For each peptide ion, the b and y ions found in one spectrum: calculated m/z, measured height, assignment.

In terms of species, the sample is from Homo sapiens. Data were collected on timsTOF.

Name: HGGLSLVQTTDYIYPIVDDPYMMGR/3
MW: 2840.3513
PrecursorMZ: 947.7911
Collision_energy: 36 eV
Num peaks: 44
332.69 22 b7++
363.18 21 y3
365.19 15 b4
396.72 11 b8++
447.25 24 b9++
452.23 34 b5
494.22 8 y4
497.77 35 b10++
555.28 46 b11++
565.31 39 b6
598.78 29 y10++
636.81 64 b12++
647.30 100 y11++
657.28 18 y5
664.38 11 b7
693.36 79 b13++
728.83 23 y12++
754.34 14 y6
774.89 17 b14++
785.38 17 y13++
792.44 26 b8
823.41 21 b15++
866.91 29 y14++
869.36 22 y7
879.96 13 b16++
893.48 18 b9
929.49 18 b17++
984.39 16 y8
994.53 6 b10
1044.52 21 b19++
1083.46 10 y9
1089.50 33 y18++
1109.56 28 b11
1139.03 19 y19++
1174.58 16 b21++
1196.54 14 y10
1272.62 8 b12
1293.60 30 y11
1295.63 7 y22++
1334.13 11 b24++
1385.71 8 b13
1456.66 20 y12
1548.77 17 b14
1569.74 8 y13

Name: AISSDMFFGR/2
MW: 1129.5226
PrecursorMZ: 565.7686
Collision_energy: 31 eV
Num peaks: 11
232.14 21 y2
379.21 24 y3
474.22 6 b5
526.28 7 y4
657.32 13 y5
752.33 14 b7
772.34 14 y6
859.38 41 y7
946.41 100 y8
956.42 10 b9
1059.49 6 y9

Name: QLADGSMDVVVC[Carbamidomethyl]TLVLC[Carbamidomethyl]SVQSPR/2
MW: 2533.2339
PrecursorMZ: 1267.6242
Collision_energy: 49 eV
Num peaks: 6
572.27 100 b6
673.36 43 y6
703.31 56 b7
833.39 43 y7
917.40 94 b9
1045.55 100 y9

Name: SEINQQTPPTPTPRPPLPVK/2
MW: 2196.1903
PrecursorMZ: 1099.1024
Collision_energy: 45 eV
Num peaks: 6
650.42 53 y6
700.33 99 b6
801.37 100 b7
1004.63 70 y9
1294.63 60 b12
1396.83 45 y13

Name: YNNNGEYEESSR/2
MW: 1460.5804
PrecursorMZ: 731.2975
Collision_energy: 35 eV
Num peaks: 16
278.11 71 b2
349.18 72 y3
392.16 56 b3
478.23 44 y4
506.20 47 b4
563.22 47 b5
607.27 77 y5
692.26 29 b6
770.33 100 y6
855.33 30 b7
899.37 32 y7
956.40 69 y8
984.37 28 b8
1070.44 18 y9
1184.48 61 y10
1298.52 27 y11

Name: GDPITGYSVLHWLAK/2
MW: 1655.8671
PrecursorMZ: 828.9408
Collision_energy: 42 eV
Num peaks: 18
270.11 84 b3
331.23 50 y3
383.19 50 b4
484.24 29 b5
517.31 45 y4
541.26 21 b6
654.37 91 y5
704.33 25 b7
767.46 49 y6
866.52 26 y7
890.43 73 b9
953.56 64 y8
1003.51 48 b10
1116.62 36 y9
1140.57 54 b11
1173.64 100 y10
1274.69 45 y11
1510.77 56 b14

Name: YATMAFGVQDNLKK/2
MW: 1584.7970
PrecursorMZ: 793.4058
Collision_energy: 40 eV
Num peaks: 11
336.16 100 b3
502.33 40 y4
538.23 35 b5
617.36 61 y5
742.32 22 b7
844.49 60 y7
901.51 46 y8
1048.58 68 y9
1119.62 44 y10
1250.66 35 y11
1351.70 60 y12

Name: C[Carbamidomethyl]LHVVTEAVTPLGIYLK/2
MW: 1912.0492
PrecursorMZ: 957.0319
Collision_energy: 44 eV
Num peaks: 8
411.18 37 b3
423.26 83 y3
510.25 51 b4
609.32 64 b5
803.50 47 y7
910.45 100 b8
1009.51 27 b9
1074.66 49 y10

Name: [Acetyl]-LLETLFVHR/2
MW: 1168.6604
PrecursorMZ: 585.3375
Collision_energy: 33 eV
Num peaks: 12
269.19 15 b2
398.23 29 b3
411.25 82 y3
499.28 28 b4
558.31 65 y4
612.36 36 b5
671.40 48 y5
759.43 39 b6
772.45 100 y6
858.50 39 b7
901.49 57 y7
1014.57 34 y8

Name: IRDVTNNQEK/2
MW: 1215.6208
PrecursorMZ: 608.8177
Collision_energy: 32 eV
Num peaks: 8
404.21 44 y3
484.29 100 b4
585.34 67 b5
699.38 70 b6
813.42 84 b7
941.48 30 b8
947.44 53 y8
1070.52 82 b9

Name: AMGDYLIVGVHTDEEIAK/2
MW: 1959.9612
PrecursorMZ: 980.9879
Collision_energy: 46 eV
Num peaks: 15
375.13 59 b4
460.28 73 y4
538.20 89 b5
651.28 51 b6
764.36 77 b7
805.39 52 y7
863.43 64 b8
920.45 25 b9
942.45 46 y8
1019.52 90 b10
1041.52 69 y9
1098.54 100 y10
1156.58 57 b11
1197.61 32 y11
1310.70 80 y12

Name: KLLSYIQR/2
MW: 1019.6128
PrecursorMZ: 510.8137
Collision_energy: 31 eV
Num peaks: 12
242.19 4 b2
303.18 5 y2
355.27 4 b3
416.26 13 y3
442.30 7 b4
579.32 5 y4
605.37 3 b5
666.36 49 y5
718.45 6 b6
779.44 100 y6
846.51 4 b7
892.53 8 y7